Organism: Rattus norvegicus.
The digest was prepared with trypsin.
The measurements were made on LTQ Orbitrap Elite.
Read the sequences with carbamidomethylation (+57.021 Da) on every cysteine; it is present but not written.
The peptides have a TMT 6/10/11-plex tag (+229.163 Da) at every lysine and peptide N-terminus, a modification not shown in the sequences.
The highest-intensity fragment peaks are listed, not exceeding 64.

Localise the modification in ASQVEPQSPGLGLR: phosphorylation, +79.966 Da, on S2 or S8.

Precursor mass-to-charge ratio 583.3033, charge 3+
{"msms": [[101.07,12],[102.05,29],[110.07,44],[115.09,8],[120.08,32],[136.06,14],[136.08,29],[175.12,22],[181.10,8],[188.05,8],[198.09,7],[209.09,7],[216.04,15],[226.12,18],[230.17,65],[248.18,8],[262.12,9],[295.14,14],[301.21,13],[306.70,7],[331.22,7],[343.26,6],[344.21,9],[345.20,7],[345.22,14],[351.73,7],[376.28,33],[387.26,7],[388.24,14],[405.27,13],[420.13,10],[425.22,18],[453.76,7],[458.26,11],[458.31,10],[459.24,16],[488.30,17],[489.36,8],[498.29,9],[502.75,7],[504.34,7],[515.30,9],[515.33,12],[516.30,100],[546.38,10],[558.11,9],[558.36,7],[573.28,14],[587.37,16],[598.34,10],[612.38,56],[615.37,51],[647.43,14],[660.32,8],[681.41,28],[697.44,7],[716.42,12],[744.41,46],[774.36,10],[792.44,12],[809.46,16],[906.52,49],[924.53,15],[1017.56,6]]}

Supporting ion data: b3 at 516.30, b4 at 615.37 and b5 at 744.41. Fit: S8, not S2. Localized to S8: ASQVEPQS[+79.9663]PGLGLR.

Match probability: 99%
Ion assignments: 175.12 is y1 +R | 345.22 is y3 +GL | 458.31 is y4 +L | 515.33 is y5 +G | 612.38 is y6 +P | 306.70 is y6(2+) | 502.75 is y9(2+) +PQS[+79.9663] | 301.21 is b1 +A | 388.24 is b2 +S | 516.30 is b3 +Q | 615.37 is b4 +V | 744.41 is b5 +E | 681.41 is y7-98 | 809.46 is y8-98 | 906.52 is y9-98 | 453.76 is y9-98(2+) | 498.29 is b3-18 | 598.34 is b4-17 | 488.30 is a3 | 587.37 is a4 | 716.42 is a5 | 226.12 is PQ internal | 101.07 is imm. Q | 102.05 is imm. E | 230.17 is whole tag